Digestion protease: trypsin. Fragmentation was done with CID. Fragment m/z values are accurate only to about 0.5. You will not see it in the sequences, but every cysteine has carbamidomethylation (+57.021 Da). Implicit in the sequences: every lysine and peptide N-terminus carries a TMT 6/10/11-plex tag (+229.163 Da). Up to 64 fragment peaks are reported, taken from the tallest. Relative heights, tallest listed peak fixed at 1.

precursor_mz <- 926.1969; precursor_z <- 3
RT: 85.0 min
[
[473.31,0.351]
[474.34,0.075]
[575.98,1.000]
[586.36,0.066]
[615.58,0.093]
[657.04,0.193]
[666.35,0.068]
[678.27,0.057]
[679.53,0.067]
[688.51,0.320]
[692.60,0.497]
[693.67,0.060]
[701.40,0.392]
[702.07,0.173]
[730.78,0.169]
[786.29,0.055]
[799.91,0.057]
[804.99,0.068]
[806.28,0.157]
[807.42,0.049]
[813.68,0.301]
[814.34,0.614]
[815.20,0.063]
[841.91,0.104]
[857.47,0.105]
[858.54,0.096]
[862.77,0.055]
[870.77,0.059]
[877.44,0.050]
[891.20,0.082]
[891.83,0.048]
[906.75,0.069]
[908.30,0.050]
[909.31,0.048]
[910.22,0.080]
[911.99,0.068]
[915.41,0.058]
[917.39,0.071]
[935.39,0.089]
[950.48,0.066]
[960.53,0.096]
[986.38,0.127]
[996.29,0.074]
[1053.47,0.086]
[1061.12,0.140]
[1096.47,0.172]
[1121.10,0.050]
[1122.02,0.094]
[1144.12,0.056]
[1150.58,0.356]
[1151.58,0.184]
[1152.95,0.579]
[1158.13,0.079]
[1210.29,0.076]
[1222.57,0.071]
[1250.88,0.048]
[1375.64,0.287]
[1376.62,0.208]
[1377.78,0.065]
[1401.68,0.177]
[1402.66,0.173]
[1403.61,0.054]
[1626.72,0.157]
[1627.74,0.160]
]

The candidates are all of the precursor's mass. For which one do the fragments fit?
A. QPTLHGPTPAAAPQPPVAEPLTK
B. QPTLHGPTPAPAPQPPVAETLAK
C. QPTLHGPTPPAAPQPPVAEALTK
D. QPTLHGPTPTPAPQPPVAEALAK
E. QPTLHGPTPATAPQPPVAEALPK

E

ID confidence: 99%
Peak annotations: 473.31 [y2+], 474.34 [y2+ isotope], 575.98 [y9++], 586.36 [y3+], 615.58 [b10++], 688.51 [y11++], 692.60 [b12-H2O++ or b12-NH3++], 701.40 [b12++], 786.29 [y5+], 806.28 [b5+], 807.42 [b5+ isotope], 814.34 [b14++], 857.47 [y6+], 960.53 [b17++ or b7+], 986.38 [y18++], 1053.47 [y8+], 1096.47 [b20++], 1150.58 [y9+], 1151.58 [y9+ isotope], 1152.95 [b21++], 1210.29 [y22++], 1375.64 [y11+], 1376.62 [y11+ isotope], 1401.68 [b12+], 1402.66 [b12+ isotope], 1626.72 [b14+], 1627.74 [b14+ isotope]